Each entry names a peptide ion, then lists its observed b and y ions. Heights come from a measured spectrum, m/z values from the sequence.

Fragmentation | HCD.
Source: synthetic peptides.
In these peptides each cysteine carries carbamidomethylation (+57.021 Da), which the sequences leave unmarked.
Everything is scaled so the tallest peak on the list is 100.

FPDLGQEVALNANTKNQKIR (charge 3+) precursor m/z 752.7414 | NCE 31
175.119(43) (y1)
245.128(30) (b2)
288.203(14) (y2)
360.155(95) (b3)
393.751(7) (y6^2)
416.298(12) (y3)
444.275(12) (y7^2)
473.239(23) (b4)
501.296(14) (y8^2)
530.261(7) (b5)
536.815(15) (y9^2)
544.357(11) (y4)
593.836(26) (y10^2)
650.378(26) (y11^2)
658.399(39) (y5)
685.897(50) (y12^2)
735.431(49) (y13^2)
786.494(22) (y6)
787.362(16) (b7)
799.952(46) (y14^2)
863.982(22) (y15^2)
886.430(11) (b8)
887.542(20) (y7)
892.492(100) (y16^2)
949.034(39) (y17^2)
957.468(12) (b9)
1001.585(27) (y8)
1006.548(53) (y18^2)
1055.074(15) (y19^2)
1070.552(5) (b10)
1072.622(23) (y9)
1184.595(3) (b11)
1186.665(32) (y10)
1299.749(15) (y11)
1370.786(18) (y12)
1469.855(4) (y13)
1598.897(1) (y14)

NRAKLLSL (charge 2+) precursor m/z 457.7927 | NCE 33
132.102(27) (y1)
219.134(100) (y2)
235.645(1) (b4^2)
271.151(10) (b2)
292.187(31) (b5^2)
332.218(5) (y3)
342.188(8) (b3)
348.729(41) (b6^2)
392.245(22) (b7^2)
470.283(52) (b4)
583.367(79) (b5)
644.434(2) (y6)
696.452(64) (b6)
783.484(6) (b7)

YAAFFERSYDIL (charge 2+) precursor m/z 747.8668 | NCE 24
132.102(11) (y1)
235.108(77) (b2)
245.186(28) (y2)
306.145(48) (b3)
453.213(13) (b4)
600.282(5) (b5)
625.777(90) (b10^2)
682.320(30) (b11^2)
766.409(11) (y6)
885.425(9) (b7)
895.452(27) (y7)
972.457(9) (b8)
1042.520(47) (y8)
1135.521(18) (b9)
1189.589(35) (y9)
1250.548(100) (b10)
1260.626(39) (y10)
1331.663(9) (y11)
1363.632(13) (b11)

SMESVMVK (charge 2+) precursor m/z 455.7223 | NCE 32
147.113(17) (y1)
219.080(22) (b2)
246.181(25) (y2)
348.122(4) (b3)
377.222(24) (y3)
412.206(2) (y7^2)
476.290(9) (y4)
563.322(37) (y5)
692.365(100) (y6)
823.405(7) (y7)

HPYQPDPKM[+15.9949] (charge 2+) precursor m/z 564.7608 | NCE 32
166.053(38) (y1)
235.119(48) (b2)
294.148(14) (y2)
391.201(100) (y3)
398.182(3) (b3)
482.238(4) (b8^2)
496.231(6) (y8^2)
526.241(10) (b4)
603.281(14) (y5)
738.321(27) (b6)
894.403(5) (y7)
991.455(9) (y8)

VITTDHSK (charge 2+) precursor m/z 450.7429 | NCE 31
147.113(7) (y1)
213.160(17) (b2)
234.145(5) (y2)
344.667(3) (y6^2)
371.204(17) (y3)
401.209(2) (y7^2)
486.231(5) (y4)
587.278(14) (y5)
688.326(100) (y6)
801.410(15) (y7)